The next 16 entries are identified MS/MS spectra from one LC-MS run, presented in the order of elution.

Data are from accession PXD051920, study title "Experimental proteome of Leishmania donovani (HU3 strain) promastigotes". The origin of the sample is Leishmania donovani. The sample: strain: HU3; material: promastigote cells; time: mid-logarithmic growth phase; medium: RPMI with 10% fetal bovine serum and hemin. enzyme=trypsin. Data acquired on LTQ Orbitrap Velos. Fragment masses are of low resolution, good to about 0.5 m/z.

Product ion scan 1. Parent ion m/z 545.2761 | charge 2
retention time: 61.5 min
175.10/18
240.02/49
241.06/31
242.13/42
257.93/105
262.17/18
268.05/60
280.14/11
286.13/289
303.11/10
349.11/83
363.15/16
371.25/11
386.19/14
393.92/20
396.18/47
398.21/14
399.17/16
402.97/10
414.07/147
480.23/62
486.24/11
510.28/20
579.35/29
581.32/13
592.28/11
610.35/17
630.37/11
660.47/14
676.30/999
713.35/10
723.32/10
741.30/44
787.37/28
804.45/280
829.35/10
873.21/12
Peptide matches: {"DGIQPVMSSR": "near certain"}
Modified residues: none; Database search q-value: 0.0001; Source protein: Superoxide dismutase (FeSODA, Q71S86); Protein positions: 44-53
Assignments: 262.17 = y2, 349.11 = y3, 480.23 = y4, 579.35 = y5, 676.30 = y6, 804.45 = y7, 286.13 = b3, 414.07 = b4, 610.35 = b6, 741.30 = b7, 787.37 = y7-NH3, 268.05 = b3-H2O, 396.18 = b4-H2O, 257.93 = a3

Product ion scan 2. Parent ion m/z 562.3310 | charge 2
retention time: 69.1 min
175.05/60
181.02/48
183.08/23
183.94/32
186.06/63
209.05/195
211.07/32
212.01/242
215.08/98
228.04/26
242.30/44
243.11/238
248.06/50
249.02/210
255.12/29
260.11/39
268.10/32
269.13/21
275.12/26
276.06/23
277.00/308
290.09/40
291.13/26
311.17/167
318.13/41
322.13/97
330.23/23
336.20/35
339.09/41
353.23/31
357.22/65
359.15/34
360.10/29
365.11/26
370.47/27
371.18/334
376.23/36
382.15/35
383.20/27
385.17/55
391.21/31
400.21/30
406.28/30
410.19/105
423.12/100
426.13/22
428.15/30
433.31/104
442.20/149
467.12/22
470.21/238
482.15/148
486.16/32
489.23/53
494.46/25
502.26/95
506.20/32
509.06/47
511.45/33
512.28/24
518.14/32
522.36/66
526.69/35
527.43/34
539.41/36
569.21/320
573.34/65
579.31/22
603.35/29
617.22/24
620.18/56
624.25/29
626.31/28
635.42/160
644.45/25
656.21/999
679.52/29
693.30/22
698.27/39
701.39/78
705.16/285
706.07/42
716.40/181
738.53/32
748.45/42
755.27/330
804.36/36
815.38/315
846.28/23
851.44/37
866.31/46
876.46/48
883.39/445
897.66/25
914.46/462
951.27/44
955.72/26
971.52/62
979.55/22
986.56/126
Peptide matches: {"HAVDVLLQTK": "very likely"}
Modified residues: none; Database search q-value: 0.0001
Assignments: 248.06 = y2, 376.23 = y3, 489.23 = y4, 701.39 = y6, 986.56 = y9, 209.05 = b2, 423.12 = b4, 522.36 = b5, 635.42 = b6, 748.45 = b7, 876.46 = b8, 290.09 = b3-H2O, 617.22 = b6-H2O, 181.02 = a2

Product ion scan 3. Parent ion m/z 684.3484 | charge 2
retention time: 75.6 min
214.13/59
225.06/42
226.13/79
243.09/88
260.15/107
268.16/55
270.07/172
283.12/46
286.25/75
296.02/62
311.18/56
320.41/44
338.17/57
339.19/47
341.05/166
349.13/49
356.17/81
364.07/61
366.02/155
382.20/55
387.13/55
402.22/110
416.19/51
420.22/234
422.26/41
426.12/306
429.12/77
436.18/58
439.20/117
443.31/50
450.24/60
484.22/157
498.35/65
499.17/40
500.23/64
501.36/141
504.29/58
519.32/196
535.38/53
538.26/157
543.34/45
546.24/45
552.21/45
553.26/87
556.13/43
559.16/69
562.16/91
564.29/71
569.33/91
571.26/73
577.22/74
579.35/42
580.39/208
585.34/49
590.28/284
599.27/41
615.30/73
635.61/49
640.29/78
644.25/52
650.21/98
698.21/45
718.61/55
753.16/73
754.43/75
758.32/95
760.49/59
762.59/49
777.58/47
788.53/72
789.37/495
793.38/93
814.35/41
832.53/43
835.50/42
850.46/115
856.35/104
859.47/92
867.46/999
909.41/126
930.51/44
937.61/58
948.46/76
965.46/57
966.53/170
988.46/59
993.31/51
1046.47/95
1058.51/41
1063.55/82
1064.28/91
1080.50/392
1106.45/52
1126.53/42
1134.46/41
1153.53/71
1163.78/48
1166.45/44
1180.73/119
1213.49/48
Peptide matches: {"TSVNVNYAVDASK": "near certain"}
Modified residues: none; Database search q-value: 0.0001
Assignments: 420.22 = y4, 519.32 = y5, 590.28 = y6, 867.46 = y8, 966.53 = y9, 1080.50 = y10, 402.22 = b4, 501.36 = b5, 615.30 = b6, 1063.55 = b10, 850.46 = y8-NH3, 270.07 = b3-H2O, 484.22 = b5-NH3, 930.51 = b9-H2O, 1046.47 = b10-NH3, 260.15 = a3

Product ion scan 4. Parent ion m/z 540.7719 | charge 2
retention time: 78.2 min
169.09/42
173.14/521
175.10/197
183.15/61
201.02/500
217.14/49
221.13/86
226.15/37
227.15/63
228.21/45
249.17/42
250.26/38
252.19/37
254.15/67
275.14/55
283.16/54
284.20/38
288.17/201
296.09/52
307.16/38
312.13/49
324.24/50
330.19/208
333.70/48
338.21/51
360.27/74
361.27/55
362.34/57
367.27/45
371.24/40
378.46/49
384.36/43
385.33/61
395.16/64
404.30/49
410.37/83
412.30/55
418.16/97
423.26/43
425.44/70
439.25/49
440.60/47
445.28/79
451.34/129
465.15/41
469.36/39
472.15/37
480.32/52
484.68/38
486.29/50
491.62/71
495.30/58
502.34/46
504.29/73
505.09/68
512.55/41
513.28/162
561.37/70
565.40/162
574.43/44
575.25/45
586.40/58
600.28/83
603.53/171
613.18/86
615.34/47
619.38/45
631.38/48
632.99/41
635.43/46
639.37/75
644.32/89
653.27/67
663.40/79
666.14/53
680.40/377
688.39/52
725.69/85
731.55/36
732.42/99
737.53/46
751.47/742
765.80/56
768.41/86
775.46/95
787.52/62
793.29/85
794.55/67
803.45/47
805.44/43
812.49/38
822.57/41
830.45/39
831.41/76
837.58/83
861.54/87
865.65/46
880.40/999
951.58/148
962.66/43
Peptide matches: {"SLEADNYIR": "near certain"}
Modified residues: none; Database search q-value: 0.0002
Assignments: 175.10 = y1, 288.17 = y2, 451.34 = y3, 565.40 = y4, 680.40 = y5, 751.47 = y6, 880.40 = y7, 201.02 = b2, 330.19 = b3, 793.29 = b7, 183.15 = b2-H2O, 312.13 = b3-H2O, 613.18 = b6-NH3, 775.46 = b7-H2O, 173.14 = a2

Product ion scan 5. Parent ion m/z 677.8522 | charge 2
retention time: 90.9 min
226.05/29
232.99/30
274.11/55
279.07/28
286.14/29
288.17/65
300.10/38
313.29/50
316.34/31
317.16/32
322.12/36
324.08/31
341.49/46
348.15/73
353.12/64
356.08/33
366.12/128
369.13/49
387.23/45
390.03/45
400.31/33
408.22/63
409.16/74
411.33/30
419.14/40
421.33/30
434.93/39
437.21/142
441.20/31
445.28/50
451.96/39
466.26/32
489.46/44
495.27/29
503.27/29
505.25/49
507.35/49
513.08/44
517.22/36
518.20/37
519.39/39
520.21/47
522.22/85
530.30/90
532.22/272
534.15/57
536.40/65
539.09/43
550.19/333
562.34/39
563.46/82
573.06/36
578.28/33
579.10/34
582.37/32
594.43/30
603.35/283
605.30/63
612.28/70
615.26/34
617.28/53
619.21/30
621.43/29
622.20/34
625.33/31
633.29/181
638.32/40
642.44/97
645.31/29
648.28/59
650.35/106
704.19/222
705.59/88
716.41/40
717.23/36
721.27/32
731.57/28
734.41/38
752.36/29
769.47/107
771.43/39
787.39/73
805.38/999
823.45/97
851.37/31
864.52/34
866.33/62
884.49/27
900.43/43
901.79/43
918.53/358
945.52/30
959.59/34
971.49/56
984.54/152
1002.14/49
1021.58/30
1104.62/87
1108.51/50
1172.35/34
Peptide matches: {"YSDALTTASQGLK": "near certain"}
Modified residues: none; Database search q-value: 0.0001
Assignments: 317.16 = y3, 445.28 = y4, 603.35 = y6, 704.19 = y7, 805.38 = y8, 918.53 = y9, 1104.62 = y11, 366.12 = b3, 437.21 = b4, 550.19 = b5, 752.36 = b7, 823.45 = b8, 787.39 = y8-H2O, 232.99 = b2-H2O, 348.15 = b3-H2O, 419.14 = b4-H2O, 633.29 = b6-H2O, 734.41 = b7-H2O, 409.16 = a4, 522.22 = a5, 532.22 = y5 or b5-H2O

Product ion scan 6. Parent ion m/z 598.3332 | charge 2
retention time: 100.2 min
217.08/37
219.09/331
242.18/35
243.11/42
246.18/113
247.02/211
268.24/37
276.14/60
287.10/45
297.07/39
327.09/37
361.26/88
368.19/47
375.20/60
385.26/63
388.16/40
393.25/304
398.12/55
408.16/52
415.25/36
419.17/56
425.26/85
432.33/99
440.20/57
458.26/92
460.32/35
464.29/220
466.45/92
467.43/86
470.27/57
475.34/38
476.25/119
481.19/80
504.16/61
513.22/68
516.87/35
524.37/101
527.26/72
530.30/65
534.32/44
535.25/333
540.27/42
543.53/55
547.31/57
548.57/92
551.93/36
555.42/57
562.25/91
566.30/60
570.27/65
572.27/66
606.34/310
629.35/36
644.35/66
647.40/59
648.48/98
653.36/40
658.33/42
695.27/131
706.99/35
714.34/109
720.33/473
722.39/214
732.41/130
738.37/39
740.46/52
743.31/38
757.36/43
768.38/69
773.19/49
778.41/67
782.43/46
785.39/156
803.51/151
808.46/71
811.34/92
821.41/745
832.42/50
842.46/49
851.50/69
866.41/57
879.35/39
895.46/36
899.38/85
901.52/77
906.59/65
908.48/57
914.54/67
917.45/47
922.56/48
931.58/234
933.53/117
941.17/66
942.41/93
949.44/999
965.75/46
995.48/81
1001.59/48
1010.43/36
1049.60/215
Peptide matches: {"VFQTNAAAFVK": "near certain"}
Modified residues: none; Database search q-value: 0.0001; Source protein: IgE-dependent histamine-releasing factor, putative (CGC20_12155, A0A3S7WYJ2); Protein positions: 110-120
Assignments: 246.18 = y2, 393.25 = y3, 464.29 = y4, 535.25 = y5, 606.34 = y6, 720.33 = y7, 821.41 = y8, 949.44 = y9, 247.02 = b2, 476.25 = b4, 732.41 = b7, 1049.60 = b10, 931.58 = y9-H2O, 458.26 = b4-H2O, 572.27 = b5-H2O, 644.35 = b6-NH3, 714.34 = b7-H2O, 785.39 = b8-H2O, 933.53 = b9-NH3, 219.09 = a2, 562.25 = a5, 803.51 = b8 or y8-H2O

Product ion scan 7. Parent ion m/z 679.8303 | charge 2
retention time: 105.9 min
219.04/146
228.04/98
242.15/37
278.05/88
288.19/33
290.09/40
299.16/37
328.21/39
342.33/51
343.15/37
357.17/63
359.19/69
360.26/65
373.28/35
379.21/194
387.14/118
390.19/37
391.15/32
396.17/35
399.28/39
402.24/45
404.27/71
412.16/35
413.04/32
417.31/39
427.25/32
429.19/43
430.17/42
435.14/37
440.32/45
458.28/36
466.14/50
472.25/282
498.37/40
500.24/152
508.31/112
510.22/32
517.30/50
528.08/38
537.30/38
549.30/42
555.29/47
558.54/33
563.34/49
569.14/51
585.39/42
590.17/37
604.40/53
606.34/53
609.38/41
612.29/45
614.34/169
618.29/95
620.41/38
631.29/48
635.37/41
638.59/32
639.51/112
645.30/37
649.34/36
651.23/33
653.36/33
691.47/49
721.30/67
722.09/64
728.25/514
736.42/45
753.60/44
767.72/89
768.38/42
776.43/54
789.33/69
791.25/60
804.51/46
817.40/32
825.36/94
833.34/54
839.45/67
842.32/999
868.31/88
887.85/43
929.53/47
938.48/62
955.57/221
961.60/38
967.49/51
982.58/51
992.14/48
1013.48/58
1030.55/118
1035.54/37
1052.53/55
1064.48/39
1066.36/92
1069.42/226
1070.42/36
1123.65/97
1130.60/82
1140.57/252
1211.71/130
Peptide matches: {"FAANLNGYETMK": "near certain"}
Modified residues: none; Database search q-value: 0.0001
Assignments: 278.05 = y2, 379.21 = y3, 508.31 = y4, 728.25 = y6, 842.32 = y7, 955.57 = y8, 1069.42 = y9, 1140.57 = y10, 1211.71 = y11, 219.04 = b2, 290.09 = b3, 404.27 = b4, 517.30 = b5, 631.29 = b6, 825.36 = y7-NH3, 938.48 = y8-NH3, 1123.65 = y10-NH3, 387.14 = b4-NH3, 500.24 = b5-NH3, 614.34 = b6-NH3, 833.34 = b8-H2O, 1064.48 = b10-NH3, 1070.42 = y9 isotope

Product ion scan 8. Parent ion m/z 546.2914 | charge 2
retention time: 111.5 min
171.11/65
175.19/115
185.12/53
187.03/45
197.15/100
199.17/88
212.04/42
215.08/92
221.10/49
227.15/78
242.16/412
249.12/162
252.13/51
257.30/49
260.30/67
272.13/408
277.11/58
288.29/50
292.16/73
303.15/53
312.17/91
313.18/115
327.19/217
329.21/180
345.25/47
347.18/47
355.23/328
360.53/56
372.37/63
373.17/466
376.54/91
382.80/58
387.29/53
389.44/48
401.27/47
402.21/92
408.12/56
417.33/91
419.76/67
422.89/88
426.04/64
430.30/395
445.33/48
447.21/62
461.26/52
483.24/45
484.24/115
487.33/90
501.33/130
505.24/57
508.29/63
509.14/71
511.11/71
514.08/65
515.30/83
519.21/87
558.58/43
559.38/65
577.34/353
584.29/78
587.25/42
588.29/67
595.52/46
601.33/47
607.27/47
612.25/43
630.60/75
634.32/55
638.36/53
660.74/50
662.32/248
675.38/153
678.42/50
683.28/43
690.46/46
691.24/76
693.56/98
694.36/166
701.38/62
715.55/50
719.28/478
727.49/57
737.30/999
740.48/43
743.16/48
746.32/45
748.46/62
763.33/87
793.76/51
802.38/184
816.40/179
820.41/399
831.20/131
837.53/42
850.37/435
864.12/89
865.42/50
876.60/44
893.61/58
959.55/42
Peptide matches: {"GALIC(+57.02)FGTPR": "near certain"}
Modified residues: carbamidomethylation on C5; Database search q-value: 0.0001
Assignments: 175.19 = y1, 272.13 = y2, 373.17 = y3, 430.30 = y4, 577.34 = y5, 737.30 = y6, 850.37 = y7, 242.16 = b3, 355.23 = b4, 515.30 = b5, 662.32 = b6, 719.28 = b7, 820.41 = b8, 559.38 = y5-H2O, 701.38 = b7-H2O, 802.38 = b8-H2O, 327.19 = a4

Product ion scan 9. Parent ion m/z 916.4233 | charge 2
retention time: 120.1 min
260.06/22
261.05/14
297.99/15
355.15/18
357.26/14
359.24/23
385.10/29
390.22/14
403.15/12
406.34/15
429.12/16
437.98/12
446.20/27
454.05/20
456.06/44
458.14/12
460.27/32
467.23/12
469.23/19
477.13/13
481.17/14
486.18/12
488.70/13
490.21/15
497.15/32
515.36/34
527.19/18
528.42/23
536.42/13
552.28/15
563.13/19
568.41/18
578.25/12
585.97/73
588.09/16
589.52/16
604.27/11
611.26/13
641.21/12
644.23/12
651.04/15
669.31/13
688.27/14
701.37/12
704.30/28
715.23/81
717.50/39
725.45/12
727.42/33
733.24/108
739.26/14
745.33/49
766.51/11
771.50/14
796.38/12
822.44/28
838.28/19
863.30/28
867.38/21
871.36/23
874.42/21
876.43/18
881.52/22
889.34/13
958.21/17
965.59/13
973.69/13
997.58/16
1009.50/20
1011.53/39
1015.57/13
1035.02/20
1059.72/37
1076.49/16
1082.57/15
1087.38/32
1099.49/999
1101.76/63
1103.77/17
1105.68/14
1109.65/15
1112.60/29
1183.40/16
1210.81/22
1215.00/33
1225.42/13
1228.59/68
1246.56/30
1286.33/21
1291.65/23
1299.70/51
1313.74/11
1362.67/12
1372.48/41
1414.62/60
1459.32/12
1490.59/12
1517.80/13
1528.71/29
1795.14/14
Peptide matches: {"SC(+57.02)GIDAEPGAEGEVWVR": "near certain"}
Modified residues: carbamidomethylation on C2; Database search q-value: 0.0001
Assignments: 460.27 = y3, 745.33 = y6, 874.42 = y7, 1099.49 = y10, 1228.59 = y11, 1299.70 = y12, 1414.62 = y13, 733.24 = b7, 1087.38 = b11, 1372.48 = b14, 727.42 = y6-H2O, 715.23 = b7-H2O

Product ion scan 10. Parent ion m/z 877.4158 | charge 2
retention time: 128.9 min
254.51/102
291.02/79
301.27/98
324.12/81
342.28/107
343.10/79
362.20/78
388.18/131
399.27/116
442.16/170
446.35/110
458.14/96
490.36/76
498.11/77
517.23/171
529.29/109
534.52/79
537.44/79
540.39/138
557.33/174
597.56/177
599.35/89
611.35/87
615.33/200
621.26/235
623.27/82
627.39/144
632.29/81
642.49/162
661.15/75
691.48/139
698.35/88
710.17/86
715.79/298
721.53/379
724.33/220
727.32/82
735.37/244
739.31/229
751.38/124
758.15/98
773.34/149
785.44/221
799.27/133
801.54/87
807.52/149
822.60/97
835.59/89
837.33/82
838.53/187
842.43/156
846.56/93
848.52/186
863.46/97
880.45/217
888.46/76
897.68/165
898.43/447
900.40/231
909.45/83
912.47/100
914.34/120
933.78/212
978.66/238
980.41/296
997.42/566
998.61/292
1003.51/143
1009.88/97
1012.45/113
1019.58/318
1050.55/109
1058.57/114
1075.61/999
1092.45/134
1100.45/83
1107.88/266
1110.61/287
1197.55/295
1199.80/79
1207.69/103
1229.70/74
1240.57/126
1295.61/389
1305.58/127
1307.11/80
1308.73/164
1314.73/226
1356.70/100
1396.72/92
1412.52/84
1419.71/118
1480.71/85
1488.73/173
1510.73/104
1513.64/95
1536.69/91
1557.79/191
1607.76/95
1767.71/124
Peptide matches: {"DNPMVSLVYNDGSNTK": "near certain"}
Modified residues: none; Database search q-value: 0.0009
Assignments: 362.20 = y3, 621.26 = y6, 735.37 = y7, 898.43 = y8, 997.42 = y9, 1110.61 = y10, 1197.55 = y11, 599.35 = y11^2, 458.14 = b4, 557.33 = b5, 1019.58 = b9, 1305.58 = b12, 1607.76 = b15, 880.45 = y8-H2O, 490.36 = y9-H2O^2, 540.39 = b5-NH3, 627.39 = b6-NH3, 739.31 = b7-H2O, 838.53 = b8-H2O, 1488.73 = b14-H2O, 529.29 = a5, 998.61 = y9 isotope

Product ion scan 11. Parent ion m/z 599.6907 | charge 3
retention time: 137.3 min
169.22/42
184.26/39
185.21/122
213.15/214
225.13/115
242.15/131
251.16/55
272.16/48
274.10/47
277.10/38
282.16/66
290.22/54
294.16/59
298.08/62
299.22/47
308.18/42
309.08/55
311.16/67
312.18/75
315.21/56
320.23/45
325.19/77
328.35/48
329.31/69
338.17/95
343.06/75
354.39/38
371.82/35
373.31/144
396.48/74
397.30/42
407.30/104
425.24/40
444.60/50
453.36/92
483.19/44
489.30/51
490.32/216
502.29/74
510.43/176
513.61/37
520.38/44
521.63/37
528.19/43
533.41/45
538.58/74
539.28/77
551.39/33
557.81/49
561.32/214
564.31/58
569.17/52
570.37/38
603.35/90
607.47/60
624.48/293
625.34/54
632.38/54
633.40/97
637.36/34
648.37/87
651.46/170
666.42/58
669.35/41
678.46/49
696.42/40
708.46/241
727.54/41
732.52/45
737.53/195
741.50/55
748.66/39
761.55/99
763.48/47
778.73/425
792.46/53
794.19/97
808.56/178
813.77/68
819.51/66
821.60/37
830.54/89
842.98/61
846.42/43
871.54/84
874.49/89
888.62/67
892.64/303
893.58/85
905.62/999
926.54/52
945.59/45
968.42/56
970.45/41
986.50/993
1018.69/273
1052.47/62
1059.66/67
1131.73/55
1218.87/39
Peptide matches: {"IQSIHSLLPALNHVVR": "near certain"}
Modified residues: none; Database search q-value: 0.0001; Source protein: Chaperonin HSP60, mitochondrial (CGC20_28895, A0A3Q8IVZ2); Protein positions: 234-249
Assignments: 373.31 = y3, 510.43 = y4, 624.48 = y5, 737.53 = y6, 808.56 = y7, 905.62 = y8, 453.36 = y8^2, 1018.69 = y9, 1131.73 = y10, 1218.87 = y11, 407.30 = y11^3, 678.46 = y12^2, 490.32 = y13^3, 778.73 = y14^2, 242.15 = b2, 329.31 = b3, 666.42 = b6, 892.64 = b8, 225.13 = b2-NH3, 561.32 = b5-H2O, 648.37 = b6-H2O, 761.55 = b7-H2O, 625.34 = y5 isotope, 893.58 = b8 isotope

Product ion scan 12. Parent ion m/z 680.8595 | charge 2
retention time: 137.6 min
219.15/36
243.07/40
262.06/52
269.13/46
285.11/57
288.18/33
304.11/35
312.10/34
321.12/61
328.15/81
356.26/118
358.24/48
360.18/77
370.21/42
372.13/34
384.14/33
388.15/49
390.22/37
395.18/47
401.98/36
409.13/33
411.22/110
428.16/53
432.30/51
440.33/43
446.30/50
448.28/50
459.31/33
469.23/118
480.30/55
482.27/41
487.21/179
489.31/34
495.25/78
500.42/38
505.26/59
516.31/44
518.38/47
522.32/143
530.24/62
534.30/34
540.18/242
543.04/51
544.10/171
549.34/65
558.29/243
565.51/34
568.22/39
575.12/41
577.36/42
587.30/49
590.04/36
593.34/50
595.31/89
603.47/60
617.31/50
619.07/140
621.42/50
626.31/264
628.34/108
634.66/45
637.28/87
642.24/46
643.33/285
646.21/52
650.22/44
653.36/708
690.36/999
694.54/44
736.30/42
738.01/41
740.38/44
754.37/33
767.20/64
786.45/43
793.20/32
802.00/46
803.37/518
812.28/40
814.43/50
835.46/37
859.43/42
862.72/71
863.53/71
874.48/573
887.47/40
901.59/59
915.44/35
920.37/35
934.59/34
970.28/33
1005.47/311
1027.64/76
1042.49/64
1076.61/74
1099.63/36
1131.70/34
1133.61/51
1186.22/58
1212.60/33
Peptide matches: {"GGLGAMAIPM(+15.99)LADK": "near certain"}
Modified residues: oxidation on M10; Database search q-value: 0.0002
Assignments: 262.06 = y2, 446.30 = y4, 593.34 = y5, 690.36 = y6, 803.37 = y7, 874.48 = y8, 1005.47 = y9, 1076.61 = y10, 1133.61 = y11, 285.11 = b4, 356.26 = b5, 487.21 = b6, 558.29 = b7, 915.44 = b10, 1099.63 = b12, 786.45 = y7-NH3, 469.23 = b6-H2O, 540.18 = b7-H2O, 653.36 = b8-H2O, 328.15 = a5, 459.31 = a6, 887.47 = a10, 643.33 = a8 or y13-H2O^2

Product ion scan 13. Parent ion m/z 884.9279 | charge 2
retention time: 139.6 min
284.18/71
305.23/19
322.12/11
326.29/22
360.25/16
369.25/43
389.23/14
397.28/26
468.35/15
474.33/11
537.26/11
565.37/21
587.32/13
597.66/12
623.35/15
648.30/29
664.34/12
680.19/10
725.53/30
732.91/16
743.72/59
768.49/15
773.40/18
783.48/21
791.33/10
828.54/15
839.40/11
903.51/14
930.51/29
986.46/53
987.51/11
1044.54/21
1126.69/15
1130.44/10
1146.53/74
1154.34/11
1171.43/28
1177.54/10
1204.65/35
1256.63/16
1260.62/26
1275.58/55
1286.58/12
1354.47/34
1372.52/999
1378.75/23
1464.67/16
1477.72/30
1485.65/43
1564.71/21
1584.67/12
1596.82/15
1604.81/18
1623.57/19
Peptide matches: {"LAVLPEC(+57.02)FNC(+57.02)PYGTK": "near certain"}
Modified residues: carbamidomethylation on C7 and carbamidomethylation on C10; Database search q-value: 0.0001
Assignments: 305.23 = y3, 565.37 = y5, 725.53 = y6, 986.46 = y8, 1146.53 = y9, 1275.58 = y10, 1372.52 = y11, 1485.65 = y12, 284.18 = b3, 397.28 = b4, 783.48 = b7, 930.51 = b8, 1044.54 = b9, 1204.65 = b10, 1464.67 = b12, 1354.47 = y11-H2O, 369.25 = a4, 987.51 = y8 isotope

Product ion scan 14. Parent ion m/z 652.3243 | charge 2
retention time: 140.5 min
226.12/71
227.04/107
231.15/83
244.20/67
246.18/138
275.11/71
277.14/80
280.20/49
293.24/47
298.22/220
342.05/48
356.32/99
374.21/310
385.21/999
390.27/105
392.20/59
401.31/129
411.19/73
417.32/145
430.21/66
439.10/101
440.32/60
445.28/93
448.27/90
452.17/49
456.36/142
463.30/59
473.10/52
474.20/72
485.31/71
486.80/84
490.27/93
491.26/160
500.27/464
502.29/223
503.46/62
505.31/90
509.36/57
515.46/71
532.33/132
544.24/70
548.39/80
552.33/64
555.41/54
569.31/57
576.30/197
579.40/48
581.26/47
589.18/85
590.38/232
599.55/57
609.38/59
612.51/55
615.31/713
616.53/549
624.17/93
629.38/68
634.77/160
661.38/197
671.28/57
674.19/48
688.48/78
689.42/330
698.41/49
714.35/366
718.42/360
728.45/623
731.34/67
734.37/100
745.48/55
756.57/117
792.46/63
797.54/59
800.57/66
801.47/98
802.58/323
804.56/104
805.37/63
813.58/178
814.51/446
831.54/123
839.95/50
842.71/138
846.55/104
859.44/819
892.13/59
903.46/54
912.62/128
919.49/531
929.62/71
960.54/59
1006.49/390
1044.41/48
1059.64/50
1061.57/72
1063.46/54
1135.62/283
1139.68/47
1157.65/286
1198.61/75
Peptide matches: {"APEFMIDDPIR": "near certain"}
Modified residues: none; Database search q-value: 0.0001
Assignments: 385.21 = y3, 500.27 = y4, 615.31 = y5, 728.45 = y6, 859.44 = y7, 1006.49 = y8, 1135.62 = y9, 298.22 = b3, 445.28 = b4, 576.30 = b5, 689.42 = b6, 804.56 = b7, 919.49 = b8, 280.20 = b3-H2O, 671.28 = b6-H2O, 417.32 = a4, 661.38 = a6, 805.37 = b7 isotope

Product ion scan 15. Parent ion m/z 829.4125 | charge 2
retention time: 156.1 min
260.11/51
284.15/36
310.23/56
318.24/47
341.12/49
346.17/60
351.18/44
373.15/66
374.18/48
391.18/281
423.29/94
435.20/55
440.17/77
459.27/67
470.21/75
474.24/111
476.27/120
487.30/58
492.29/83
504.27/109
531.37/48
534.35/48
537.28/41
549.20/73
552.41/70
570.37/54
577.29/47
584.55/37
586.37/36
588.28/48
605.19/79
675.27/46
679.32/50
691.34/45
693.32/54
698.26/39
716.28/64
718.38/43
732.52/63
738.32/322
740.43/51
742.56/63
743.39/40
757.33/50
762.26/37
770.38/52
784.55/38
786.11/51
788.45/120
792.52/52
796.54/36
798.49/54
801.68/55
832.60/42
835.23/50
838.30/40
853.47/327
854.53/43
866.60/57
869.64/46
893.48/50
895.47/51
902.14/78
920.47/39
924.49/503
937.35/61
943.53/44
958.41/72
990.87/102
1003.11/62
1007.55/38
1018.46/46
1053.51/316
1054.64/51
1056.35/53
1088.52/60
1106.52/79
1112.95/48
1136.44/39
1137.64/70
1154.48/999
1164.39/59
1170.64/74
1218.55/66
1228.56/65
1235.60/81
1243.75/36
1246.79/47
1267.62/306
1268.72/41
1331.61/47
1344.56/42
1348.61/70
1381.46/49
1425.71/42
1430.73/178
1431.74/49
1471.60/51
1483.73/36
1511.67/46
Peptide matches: {"LNYITEADWELYK": "near certain"}
Modified residues: none; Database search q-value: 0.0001
Assignments: 310.23 = y2, 423.29 = y3, 552.41 = y4, 738.32 = y5, 853.47 = y6, 924.49 = y7, 1053.51 = y8, 1154.48 = y9, 1267.62 = y10, 1430.73 = y11, 391.18 = b3, 504.27 = b4, 920.47 = b8, 1106.52 = b9, 1235.60 = b10, 1348.61 = b11, 1511.67 = b12, 534.35 = y4-H2O, 1136.44 = y9-H2O, 373.15 = b3-H2O, 487.30 = b4-NH3, 588.28 = b5-NH3, 788.45 = b7-NH3, 1088.52 = b9-H2O, 1218.55 = b10-NH3, 1331.61 = b11-NH3, 476.27 = a4, 577.29 = a5, 1483.73 = a12, 854.53 = y6 isotope, 1054.64 = y8 isotope, 1268.72 = y10 isotope, 1431.74 = y11 isotope

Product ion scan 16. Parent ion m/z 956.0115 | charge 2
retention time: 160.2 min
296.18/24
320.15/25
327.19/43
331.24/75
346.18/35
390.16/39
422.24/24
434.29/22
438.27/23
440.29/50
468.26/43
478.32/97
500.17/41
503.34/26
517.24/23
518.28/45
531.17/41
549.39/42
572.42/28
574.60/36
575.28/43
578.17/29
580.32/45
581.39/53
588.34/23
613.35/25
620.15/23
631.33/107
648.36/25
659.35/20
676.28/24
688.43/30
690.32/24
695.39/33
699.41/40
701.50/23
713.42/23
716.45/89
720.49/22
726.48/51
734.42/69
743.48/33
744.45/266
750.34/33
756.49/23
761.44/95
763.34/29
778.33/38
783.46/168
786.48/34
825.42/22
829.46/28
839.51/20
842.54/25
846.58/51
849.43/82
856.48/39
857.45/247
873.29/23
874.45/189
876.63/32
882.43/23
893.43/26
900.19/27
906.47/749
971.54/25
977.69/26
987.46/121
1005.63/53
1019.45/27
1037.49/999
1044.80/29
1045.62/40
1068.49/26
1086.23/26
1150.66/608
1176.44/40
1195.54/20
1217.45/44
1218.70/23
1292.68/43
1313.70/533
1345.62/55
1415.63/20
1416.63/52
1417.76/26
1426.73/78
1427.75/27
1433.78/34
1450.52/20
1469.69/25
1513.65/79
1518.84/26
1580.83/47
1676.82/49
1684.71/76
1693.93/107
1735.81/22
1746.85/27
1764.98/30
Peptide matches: {"IIGNSLYIMGDNAAFIAK": "near certain"}
Modified residues: none; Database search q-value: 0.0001
Assignments: 331.24 = y3, 478.32 = y4, 549.39 = y5, 734.42 = y7, 849.43 = y8, 906.47 = y9, 1037.49 = y10, 1150.66 = y11, 1313.70 = y12, 1426.73 = y13, 761.44 = b7, 874.45 = b8, 1005.63 = b9, 1433.78 = b14, 1580.83 = b15, 1693.93 = b16, 1764.98 = b17, 716.45 = y7-H2O, 1019.45 = y10-H2O, 468.26 = b5-NH3, 580.32 = b6-H2O, 581.39 = b6-NH3, 743.48 = b7-H2O, 744.45 = b7-NH3, 856.48 = b8-H2O, 857.45 = b8-NH3, 987.46 = b9-H2O, 1045.62 = b10-NH3, 1345.62 = b13-NH3, 1415.63 = b14-H2O, 1416.63 = b14-NH3, 1676.82 = b16-NH3, 1746.85 = b17-H2O, 846.58 = a8, 1417.76 = b14-NH3 isotope, 1427.75 = y13 isotope